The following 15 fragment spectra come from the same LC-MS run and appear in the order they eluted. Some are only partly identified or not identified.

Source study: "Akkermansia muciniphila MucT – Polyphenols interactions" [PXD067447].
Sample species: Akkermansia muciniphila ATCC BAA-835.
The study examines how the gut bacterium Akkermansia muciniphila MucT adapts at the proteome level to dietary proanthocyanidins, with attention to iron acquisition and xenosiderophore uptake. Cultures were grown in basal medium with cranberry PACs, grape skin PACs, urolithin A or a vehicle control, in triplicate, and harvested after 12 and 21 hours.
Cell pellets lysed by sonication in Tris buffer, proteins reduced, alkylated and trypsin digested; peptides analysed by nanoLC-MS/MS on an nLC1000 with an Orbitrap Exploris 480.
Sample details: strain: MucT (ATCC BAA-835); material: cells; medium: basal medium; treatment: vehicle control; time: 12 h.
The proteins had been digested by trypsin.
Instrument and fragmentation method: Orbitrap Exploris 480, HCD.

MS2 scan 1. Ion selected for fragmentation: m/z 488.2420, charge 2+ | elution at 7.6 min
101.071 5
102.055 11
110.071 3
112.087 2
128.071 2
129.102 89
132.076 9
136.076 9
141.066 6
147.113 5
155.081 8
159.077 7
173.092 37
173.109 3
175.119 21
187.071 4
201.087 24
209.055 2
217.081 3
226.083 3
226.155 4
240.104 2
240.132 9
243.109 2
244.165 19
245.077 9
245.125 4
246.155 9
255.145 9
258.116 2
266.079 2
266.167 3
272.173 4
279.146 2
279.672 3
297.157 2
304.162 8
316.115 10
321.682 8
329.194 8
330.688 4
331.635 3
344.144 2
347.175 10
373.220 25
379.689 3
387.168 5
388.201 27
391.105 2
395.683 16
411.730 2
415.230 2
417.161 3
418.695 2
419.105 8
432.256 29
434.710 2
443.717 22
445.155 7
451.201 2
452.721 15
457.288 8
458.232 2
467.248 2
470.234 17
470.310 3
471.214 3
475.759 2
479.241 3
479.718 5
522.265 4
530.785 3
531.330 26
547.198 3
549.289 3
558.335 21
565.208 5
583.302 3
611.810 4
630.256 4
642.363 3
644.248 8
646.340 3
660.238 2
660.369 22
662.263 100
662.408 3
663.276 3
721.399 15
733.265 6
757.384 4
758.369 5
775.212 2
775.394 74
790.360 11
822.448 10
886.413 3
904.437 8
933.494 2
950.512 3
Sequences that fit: none found
Several fragments fit a peptide of similar m/z: GEKPCDCPK (2+), giving y1 147.11, b2 187.07, y2 244.17, y3 347.18, y5 565.21, b6 630.26, y6 662.26, b7 733.27, y7 790.36

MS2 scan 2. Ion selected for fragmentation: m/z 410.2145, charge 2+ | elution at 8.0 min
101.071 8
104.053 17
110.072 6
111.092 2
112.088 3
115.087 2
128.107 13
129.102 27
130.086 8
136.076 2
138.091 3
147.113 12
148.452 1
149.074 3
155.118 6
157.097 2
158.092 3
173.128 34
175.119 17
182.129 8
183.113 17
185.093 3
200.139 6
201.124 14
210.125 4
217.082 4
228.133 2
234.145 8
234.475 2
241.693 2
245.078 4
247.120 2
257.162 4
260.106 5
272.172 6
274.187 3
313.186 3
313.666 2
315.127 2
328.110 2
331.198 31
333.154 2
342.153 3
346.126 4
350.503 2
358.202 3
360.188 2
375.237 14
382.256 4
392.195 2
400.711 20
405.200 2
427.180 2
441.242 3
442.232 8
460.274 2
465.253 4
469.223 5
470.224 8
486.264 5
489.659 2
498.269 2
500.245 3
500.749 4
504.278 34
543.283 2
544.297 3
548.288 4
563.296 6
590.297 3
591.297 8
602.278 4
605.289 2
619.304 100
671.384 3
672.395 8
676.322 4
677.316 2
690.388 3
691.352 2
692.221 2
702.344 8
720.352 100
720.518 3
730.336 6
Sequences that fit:
1. VTDETVR (95%)
Backbone bonds with an ion: 6 of 6 | Order taken from the database: none
Marked peaks:
112.09 → imm R-NH3
158.09 → y1-NH3
173.13 → a2
175.12 → y1
183.11 → b2-H2O
201.12 → b2
217.08 → internal-TD
245.08 → internal-DE
257.16 → y2-NH3
274.19 → y2
346.13 → internal-TDE
375.24 → y3
427.18 → b4-H2O
486.26 → y4-H2O
504.28 → y4
602.28 → y5-NH3
619.30 → y5
702.34 → y6-H2O
720.35 → y6

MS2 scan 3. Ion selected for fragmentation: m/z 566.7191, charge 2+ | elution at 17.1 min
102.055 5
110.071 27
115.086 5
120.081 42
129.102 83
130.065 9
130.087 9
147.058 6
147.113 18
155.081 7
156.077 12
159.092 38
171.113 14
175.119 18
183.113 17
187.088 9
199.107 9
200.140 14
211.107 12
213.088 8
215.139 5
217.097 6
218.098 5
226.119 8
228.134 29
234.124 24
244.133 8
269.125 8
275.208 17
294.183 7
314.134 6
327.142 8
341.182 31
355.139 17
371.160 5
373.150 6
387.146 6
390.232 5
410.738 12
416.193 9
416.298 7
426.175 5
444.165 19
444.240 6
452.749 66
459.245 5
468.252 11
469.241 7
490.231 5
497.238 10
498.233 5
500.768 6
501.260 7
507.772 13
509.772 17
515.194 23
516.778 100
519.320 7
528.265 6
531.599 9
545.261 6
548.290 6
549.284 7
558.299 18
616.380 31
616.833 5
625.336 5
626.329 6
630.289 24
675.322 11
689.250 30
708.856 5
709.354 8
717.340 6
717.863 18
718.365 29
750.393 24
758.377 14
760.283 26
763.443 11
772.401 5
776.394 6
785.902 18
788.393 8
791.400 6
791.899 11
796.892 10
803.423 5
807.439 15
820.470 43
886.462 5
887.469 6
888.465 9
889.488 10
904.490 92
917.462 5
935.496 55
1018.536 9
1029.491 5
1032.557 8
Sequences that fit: not identified
Several fragments fit a peptide of similar m/z: TPDGFAEKIR (2+), giving y1 175.12, b2 199.11, b3 314.13, y3 416.30, y5 616.38, y6 763.44, y7 820.47, y8 935.50

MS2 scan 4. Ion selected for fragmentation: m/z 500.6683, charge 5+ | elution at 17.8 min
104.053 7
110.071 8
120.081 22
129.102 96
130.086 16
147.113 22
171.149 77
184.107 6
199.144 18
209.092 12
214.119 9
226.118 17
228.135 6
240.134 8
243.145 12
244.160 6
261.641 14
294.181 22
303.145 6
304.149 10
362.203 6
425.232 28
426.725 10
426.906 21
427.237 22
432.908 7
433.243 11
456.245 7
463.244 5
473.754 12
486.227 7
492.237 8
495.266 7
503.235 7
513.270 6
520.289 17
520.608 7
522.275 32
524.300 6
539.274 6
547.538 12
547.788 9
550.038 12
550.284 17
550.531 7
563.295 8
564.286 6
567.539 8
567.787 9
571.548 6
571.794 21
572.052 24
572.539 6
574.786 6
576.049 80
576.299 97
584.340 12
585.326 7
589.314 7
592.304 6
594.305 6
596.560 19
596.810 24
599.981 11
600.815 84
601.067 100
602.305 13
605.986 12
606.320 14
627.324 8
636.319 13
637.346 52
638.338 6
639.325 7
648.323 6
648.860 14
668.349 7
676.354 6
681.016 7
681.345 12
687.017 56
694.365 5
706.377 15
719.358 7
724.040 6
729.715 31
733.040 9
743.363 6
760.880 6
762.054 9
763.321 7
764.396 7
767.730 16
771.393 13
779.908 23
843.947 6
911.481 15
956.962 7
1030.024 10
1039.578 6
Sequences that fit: none found

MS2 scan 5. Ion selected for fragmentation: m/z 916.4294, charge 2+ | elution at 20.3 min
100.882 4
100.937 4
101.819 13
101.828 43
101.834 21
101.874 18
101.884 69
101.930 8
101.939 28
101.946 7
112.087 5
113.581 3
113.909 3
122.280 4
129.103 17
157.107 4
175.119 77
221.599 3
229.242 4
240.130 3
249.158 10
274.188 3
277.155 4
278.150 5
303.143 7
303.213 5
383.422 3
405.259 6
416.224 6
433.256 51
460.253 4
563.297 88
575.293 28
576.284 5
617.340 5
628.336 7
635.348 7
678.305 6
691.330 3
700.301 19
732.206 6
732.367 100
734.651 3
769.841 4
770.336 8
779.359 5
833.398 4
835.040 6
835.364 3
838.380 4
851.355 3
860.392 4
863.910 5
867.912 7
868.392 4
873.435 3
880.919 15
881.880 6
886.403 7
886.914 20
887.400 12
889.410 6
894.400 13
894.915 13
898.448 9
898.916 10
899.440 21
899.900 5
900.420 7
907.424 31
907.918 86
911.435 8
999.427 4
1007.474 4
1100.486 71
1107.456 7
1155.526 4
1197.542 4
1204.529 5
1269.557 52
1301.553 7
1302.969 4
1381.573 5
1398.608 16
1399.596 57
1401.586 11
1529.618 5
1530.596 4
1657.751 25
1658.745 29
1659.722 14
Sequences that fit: none found

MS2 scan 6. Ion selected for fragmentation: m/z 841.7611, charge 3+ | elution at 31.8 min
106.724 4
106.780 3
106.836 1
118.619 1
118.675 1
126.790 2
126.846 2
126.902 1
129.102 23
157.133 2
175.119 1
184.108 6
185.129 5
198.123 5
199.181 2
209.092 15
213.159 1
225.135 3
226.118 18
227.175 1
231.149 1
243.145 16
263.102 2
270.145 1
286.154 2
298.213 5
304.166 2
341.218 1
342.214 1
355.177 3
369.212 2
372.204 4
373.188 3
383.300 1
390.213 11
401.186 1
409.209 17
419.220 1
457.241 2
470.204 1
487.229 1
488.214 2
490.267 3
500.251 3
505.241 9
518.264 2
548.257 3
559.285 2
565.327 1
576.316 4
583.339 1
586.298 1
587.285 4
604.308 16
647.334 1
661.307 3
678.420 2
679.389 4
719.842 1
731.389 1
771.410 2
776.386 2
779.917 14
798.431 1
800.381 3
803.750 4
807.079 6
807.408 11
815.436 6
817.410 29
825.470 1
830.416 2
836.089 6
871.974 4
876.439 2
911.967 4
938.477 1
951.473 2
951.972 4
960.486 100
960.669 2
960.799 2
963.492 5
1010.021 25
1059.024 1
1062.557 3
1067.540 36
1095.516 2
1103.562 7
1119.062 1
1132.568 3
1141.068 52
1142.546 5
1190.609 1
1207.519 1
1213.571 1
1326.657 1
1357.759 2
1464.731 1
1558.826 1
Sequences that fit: no reliable match
Several fragments fit a peptide of similar m/z: IALIEYKDGEKSYILAPTGLQVGMKVESGQK (4+), giving b2 185.13, b3 298.21, y6 647.33, y9 963.49, y10 1062.56, y15 1558.83

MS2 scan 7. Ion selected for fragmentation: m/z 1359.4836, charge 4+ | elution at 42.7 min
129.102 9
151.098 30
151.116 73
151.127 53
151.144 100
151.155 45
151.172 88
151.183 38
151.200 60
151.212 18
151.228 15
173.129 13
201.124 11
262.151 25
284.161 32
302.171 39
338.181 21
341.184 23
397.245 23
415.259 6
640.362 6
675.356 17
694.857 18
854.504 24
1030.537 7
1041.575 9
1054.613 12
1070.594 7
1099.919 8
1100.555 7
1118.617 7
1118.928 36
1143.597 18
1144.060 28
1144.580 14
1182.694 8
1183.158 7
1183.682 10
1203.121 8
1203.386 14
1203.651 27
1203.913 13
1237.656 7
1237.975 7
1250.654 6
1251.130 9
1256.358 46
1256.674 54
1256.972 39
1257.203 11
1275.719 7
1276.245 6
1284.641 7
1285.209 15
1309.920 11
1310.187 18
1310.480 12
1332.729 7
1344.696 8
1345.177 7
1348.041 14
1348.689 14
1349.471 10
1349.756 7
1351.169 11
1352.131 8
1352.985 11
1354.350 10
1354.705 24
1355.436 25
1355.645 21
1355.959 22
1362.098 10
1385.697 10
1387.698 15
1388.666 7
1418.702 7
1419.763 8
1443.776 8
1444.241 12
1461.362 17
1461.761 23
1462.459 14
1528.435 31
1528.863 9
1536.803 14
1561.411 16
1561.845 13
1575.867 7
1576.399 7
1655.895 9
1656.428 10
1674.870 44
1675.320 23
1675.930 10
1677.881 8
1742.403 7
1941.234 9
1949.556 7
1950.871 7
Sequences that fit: none found

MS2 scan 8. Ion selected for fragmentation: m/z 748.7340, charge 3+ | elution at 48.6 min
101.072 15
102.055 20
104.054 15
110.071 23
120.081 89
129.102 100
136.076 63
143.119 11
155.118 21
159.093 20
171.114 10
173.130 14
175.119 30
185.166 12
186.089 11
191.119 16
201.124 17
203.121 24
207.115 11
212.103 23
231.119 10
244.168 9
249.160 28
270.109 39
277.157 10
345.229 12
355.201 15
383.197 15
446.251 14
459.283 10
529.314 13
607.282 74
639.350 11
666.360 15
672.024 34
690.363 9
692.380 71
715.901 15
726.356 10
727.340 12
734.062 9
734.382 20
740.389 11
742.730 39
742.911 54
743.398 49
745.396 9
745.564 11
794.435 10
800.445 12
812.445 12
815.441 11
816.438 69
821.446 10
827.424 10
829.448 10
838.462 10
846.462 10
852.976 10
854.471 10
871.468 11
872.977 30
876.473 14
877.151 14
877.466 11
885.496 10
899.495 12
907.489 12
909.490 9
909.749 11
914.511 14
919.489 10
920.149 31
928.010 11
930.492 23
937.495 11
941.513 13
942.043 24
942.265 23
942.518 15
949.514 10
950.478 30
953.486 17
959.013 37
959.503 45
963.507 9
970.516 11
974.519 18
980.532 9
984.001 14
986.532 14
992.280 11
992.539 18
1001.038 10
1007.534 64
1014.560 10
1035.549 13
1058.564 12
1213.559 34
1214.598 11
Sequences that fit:
1. VMPGDLFTPIVNLCAVDQRR (90%)
Backbone bonds with an ion: 9 of 19 | Order taken from the database: V1-M2, P9-D17, Q18-R19
Marked peaks:
101.07 → imm Q
104.05 → imm M
120.08 → imm F
175.12 → y1
203.12 → a2
231.12 → b2
270.11 → internal-PGD
383.20 → internal-PGDL
459.28 → y3
672.02 → y18+++
692.38 → y12++
734.38 → y13-NH3++
742.73 → p-H2O+++
742.91 → y13++
816.44 → y14++
872.98 → y15++
930.49 → y16++
950.48 → y17-NH3++
959.01 → y17++
1007.53 → y18++
1035.55 → b19++

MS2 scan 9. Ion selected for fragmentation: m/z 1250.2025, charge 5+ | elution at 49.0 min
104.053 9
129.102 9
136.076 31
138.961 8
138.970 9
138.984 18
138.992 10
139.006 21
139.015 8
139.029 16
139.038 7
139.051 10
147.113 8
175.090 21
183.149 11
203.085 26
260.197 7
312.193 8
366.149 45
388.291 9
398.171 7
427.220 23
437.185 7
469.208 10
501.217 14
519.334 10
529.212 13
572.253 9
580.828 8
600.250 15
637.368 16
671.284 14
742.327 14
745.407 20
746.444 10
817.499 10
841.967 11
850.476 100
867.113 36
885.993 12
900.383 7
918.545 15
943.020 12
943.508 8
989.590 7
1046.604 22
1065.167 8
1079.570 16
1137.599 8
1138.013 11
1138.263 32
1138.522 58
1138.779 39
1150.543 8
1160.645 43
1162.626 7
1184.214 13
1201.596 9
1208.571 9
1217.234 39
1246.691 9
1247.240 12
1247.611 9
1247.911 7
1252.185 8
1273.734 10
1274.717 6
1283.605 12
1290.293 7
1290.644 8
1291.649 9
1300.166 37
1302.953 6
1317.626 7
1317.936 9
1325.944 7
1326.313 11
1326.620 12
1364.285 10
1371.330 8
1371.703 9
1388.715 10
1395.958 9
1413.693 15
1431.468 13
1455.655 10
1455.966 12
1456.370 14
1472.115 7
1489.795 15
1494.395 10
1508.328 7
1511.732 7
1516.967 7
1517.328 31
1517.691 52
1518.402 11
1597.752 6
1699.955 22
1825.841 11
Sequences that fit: unidentified

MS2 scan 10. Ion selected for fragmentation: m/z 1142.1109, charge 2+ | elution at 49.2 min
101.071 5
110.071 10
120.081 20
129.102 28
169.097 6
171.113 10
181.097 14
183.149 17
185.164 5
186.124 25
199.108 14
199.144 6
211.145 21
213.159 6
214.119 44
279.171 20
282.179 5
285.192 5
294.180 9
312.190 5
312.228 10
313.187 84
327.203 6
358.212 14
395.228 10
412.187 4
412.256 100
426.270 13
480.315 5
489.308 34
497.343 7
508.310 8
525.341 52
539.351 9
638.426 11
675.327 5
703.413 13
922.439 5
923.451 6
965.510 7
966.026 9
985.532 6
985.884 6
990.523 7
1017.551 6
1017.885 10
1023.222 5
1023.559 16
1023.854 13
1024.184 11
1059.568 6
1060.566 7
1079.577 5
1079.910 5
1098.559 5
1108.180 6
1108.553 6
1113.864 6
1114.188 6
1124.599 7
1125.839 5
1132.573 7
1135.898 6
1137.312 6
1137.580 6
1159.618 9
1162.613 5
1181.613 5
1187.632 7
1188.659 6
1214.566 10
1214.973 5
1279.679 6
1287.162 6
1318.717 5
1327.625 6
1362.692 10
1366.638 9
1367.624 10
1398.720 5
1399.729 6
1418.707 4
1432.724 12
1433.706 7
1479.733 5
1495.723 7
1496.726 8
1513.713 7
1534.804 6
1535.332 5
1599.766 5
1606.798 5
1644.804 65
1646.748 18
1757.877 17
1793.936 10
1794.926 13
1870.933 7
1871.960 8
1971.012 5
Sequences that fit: no confident match
Several fragments fit a peptide of similar m/z: NVVVILPDSADRYYSTPLFI (2+), giving b2 214.12, y2 279.17, b3 313.19, b4 412.26, y4 489.31, b5 525.34, b6 638.43, y9 1159.62, y15 1757.88

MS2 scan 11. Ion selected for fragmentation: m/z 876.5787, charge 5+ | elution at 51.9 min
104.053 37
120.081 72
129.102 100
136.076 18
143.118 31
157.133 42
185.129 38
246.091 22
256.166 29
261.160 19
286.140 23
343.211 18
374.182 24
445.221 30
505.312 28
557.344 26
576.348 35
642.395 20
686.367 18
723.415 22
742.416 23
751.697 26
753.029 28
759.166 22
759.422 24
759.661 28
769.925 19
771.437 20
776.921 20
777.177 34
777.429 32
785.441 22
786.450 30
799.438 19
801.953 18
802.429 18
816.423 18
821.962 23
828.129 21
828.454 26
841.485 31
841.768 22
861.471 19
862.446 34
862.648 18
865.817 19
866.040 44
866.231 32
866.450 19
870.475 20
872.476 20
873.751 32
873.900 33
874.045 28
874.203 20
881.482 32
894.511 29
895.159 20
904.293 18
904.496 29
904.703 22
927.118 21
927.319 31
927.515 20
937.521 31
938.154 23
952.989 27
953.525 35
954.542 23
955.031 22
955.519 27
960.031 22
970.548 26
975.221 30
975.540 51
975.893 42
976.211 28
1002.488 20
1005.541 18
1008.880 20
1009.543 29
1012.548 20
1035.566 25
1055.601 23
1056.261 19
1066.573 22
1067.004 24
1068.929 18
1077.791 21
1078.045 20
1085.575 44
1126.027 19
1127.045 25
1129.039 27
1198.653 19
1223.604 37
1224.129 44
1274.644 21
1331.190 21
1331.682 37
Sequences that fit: not identified

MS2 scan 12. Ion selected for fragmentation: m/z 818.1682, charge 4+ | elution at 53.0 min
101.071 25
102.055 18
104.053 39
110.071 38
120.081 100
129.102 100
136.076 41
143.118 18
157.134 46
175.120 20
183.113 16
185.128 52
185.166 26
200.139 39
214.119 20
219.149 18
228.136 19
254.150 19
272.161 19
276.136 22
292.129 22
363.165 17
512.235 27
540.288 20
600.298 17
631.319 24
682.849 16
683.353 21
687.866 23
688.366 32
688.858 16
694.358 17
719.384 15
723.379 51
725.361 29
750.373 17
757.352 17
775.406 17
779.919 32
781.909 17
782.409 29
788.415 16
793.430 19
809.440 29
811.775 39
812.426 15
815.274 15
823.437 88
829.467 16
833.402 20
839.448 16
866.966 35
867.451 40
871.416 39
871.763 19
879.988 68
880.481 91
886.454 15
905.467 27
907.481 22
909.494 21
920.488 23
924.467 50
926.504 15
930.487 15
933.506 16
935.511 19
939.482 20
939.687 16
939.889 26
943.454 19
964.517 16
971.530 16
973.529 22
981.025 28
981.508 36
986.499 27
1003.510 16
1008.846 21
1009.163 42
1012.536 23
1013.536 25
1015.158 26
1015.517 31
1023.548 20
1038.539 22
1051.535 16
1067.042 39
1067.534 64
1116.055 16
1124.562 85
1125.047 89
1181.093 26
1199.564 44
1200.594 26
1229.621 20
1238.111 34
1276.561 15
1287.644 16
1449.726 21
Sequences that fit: not identified

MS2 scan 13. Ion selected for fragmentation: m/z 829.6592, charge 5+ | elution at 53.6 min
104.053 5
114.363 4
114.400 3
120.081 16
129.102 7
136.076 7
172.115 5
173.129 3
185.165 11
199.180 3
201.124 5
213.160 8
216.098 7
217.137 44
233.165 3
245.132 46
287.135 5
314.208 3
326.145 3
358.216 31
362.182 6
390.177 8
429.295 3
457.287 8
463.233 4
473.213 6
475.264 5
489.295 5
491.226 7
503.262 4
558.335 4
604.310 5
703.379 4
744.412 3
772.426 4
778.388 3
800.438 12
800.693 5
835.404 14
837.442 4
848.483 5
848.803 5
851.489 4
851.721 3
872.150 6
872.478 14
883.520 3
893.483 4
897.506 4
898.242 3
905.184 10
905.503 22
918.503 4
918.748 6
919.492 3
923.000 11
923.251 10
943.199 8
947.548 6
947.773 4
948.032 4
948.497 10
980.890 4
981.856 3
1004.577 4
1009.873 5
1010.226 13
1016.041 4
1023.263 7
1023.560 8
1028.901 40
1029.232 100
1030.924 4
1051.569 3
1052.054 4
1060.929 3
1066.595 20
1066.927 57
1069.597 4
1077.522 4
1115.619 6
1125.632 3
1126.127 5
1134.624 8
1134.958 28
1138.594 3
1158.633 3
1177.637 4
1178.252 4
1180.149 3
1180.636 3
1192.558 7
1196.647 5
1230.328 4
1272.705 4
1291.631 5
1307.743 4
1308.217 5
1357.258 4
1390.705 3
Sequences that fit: unidentified

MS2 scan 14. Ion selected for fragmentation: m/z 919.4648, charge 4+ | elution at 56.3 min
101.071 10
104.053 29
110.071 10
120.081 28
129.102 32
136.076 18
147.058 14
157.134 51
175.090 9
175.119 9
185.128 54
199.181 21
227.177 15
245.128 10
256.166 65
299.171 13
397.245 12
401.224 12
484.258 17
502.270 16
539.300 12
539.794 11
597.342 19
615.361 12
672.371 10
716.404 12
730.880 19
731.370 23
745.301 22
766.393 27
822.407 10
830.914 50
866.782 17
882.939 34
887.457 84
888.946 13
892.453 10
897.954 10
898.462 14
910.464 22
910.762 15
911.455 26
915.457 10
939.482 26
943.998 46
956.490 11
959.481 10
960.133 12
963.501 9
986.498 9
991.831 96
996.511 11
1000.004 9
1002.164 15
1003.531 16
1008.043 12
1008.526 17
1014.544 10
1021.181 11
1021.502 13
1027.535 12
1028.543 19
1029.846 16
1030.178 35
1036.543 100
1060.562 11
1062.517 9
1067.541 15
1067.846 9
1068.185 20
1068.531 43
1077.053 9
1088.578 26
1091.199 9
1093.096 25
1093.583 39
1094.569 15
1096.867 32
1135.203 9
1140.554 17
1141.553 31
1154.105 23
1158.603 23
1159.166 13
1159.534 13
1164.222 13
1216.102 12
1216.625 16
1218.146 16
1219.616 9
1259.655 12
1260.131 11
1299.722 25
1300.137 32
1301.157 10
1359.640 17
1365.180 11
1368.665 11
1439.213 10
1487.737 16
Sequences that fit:
1. ALAMSNNPFMYQMGLKLGAEALMDTARAFGLGER (90%)
Backbone bonds with an ion: 17 of 33 | Order taken from the database: A1-L2, S5-N6, G14-L15, G18-D24, T25-G30, L31-E33
Marked peaks:
101.07 → imm Q
104.05 → imm M
120.08 → imm F
136.08 → imm Y
157.13 → a2
175.12 → y1
185.13 → b2
256.17 → b3
539.30 → y10++
866.78 → y24+++
882.94 → y17++
910.46 → y25+++
939.48 → y18++
959.48 → y26+++
991.83 → y27+++
1003.53 → y19++
1029.85 → y28+++
1030.18 → y28+++ isotope
1060.56 → y10-NH3
1067.85 → b30+++
1068.19 → b30+++ isotope
1088.58 → y21++
1096.87 → y30+++
1140.55 → y31+++
1154.11 → y22++
1164.22 → y32+++
1218.15 → y23++
1365.18 → y25++

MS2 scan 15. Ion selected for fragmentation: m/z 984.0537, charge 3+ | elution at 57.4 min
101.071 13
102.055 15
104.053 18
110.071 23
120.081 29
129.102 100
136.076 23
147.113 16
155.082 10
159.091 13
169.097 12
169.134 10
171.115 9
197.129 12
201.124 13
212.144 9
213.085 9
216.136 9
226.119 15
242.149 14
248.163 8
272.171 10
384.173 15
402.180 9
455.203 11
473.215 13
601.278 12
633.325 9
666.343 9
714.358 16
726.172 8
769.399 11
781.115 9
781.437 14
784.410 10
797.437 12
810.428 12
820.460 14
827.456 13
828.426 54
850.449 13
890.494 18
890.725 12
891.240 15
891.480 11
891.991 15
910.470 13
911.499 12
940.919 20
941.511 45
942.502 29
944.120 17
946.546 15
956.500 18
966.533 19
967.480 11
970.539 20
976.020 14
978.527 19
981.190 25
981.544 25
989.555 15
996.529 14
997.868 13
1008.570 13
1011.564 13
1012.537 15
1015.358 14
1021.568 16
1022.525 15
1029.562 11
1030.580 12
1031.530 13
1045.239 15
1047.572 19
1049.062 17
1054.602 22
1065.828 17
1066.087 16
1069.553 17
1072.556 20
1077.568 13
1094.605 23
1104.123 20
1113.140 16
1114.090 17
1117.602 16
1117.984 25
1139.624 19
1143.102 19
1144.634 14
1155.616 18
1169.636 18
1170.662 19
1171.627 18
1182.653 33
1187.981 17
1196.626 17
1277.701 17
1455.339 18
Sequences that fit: not identified